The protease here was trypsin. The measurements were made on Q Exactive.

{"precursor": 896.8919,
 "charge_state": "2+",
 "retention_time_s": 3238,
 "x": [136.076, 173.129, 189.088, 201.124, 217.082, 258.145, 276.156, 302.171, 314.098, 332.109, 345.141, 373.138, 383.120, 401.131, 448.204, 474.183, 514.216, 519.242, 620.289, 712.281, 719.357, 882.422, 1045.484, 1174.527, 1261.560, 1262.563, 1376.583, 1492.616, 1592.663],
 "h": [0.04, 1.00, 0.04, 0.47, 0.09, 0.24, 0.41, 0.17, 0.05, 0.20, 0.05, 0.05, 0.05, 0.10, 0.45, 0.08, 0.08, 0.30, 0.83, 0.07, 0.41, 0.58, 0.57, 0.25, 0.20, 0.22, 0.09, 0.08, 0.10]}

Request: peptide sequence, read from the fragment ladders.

Neutral mass 1791.769 Da (precursor m/z 896.8919, 2+).

The y series goes from the C-terminus, and its starting value is water plus a proton (19.018):
y2 276.156: +257.138 = a gap that may be E + K, or R + T (this step gives no order)
y4 448.204: +172.048 = a gap that may be D + G (this step gives no order)
y5 519.242: +71.038 = A
y6 620.289: +101.047 = T
y7 719.357: +99.068 = V
y8 882.422: +163.065 = Y
y9 1045.484: +163.062 = Y
y10 1174.527: +129.043 = E
y11 1261.560: +87.033 = S
y12 1376.583: +115.023 = D
y14 1592.663: +216.080 = a gap that may be D + T, or E + S (this step gives no order)
Gap between the last y ion and the whole peptide (MH+): 200.11 = a gap that may be L/I + S, or T + V (this step gives no order)

b series from the N-terminal end, starting value H+ (1.007):
b2 201.124: +200.117 = a gap that may be L/I + S, or T + V (this step gives no order)
b3 302.171: +101.047 = T

From b 302.171, y 1376.583 and the neutral mass: 115.03 = D

These steps get as far as [200.117]TDDSEYYVTA[172.048][257.138], leaving the gaps open.

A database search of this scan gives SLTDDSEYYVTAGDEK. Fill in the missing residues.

SL accounts for the 200.117 gap (calc. 200.116).
GD accounts for the 172.048 gap (calc. 172.048).
EK accounts for the 257.138 gap (calc. 257.138).
The whole peptide comes to 1791.769 Da, against 1791.769 measured.

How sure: very high
What each peak is: imm. Y (136.076), a2+ (173.129), int TD-CO (189.088), b2+ (201.124), int TD (217.082), y2-H2O+ (258.145), y2+ (276.156), b3+ (302.171), int TDD-H2O (314.098), int TDD (332.109), int TAGD (345.141), int AGDE (373.138), y4+ (448.204), b5-H2O+ (514.216), y5+ (519.242), y6+ (620.289), y7+ (719.357), y8+ (882.422), y9+ (1045.484), y10+ (1174.527), y11+ (1261.560), y11+ M+1 (1262.563), y12+ (1376.583), y14+ (1592.663)